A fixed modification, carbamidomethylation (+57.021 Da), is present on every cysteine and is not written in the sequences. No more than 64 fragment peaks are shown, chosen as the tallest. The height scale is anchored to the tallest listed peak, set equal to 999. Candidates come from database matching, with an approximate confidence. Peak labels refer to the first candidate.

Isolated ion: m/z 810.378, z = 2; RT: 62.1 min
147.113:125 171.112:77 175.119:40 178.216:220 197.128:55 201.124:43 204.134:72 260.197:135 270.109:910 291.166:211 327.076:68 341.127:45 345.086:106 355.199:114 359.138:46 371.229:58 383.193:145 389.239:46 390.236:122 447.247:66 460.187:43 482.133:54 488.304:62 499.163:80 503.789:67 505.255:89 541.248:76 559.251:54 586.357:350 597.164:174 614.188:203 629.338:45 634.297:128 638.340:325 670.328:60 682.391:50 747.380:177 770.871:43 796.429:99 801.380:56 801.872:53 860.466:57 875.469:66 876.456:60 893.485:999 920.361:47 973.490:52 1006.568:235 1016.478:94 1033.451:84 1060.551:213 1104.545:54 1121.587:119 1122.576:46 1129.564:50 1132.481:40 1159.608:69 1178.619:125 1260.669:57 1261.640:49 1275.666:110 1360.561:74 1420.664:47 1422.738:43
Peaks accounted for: 147.113 = y_1 +K | 260.197 = y_2 +I | 389.239 = y_3 +E | 488.304 = y_4 +V | 682.391 = y_6 +GH | 796.429 = y_7 +N | 893.485 = y_8 +P | 447.247 = y_8^2 | 1006.568 = y_9 +L | 503.789 = y_9^2 | 1121.587 = y_10 +D | 1178.619 = y_11 +G | 1275.666 = y_12 +P | 638.340 = y_12^2 | 345.086 = b_3 +CSN(-17.03) | 499.163 = b_5 +PG | 614.188 = b_6 +D | 1360.561 = b_13 | 371.229 = y_3-H2O | 875.469 = y_8-H2O | 876.456 = y_8-NH3 | 629.338 = y_12-H2O^2 | 327.076 = b_3-H2O | 482.133 = b_5-NH3 | 597.164 = b_6-NH3 | 920.361 = b_9-H2O | 801.380 = parent-H2O^2 | 801.872 = parent-NH3^2 | 270.109 = internal-PGD | 383.193 = internal-PGDL | 505.255 = internal-PNGHV | 634.297 = internal-PNGHVE
Match: CSN(-17.03)PGDLPNGHVEIK
Match probability: 0.75
Close rivals: n/a
Measured neutral mass: 1618.741 Da

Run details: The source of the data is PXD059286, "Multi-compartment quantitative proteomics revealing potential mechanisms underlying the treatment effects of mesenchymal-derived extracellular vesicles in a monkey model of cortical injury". Sample organism: Macaca mulatta. Aged female rhesus monkeys received a cortical injury to the hand area of primary motor cortex and were given intravenous vehicle (PBS) or mesenchymal stromal cell-derived extracellular vesicles; brain tissue, CSF and plasma proteomes were profiled over time. These runs are depleted plasma collected 14 days after injury, before the second infusion, from six monkeys. Experimental condition: material: depleted plasma; health: cortical injury of primary motor cortex; time: 14 days after injury (before second infusion). The digesting enzyme was trypsin. Recorded with HCD fragmentation (instrument: Orbitrap Fusion Lumos).